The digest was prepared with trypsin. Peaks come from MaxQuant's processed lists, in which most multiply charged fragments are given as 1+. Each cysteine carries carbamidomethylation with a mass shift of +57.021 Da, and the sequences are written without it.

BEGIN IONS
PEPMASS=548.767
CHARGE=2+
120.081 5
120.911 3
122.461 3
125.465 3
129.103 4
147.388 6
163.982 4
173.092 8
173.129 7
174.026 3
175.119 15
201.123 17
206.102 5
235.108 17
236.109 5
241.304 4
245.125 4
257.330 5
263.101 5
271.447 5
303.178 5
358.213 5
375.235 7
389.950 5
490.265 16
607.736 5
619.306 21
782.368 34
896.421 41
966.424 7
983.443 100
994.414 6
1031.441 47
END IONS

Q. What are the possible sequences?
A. ISNYEDTVR
Assignment confidence: 99%

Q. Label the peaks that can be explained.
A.
173.129	a2+
175.119	y1+
201.123	b2+
358.213	y3-NH3+
375.235	y3+
490.265	y4+
619.306	y5+
782.368	y6+
966.424	y8-NH3+
983.443	y8+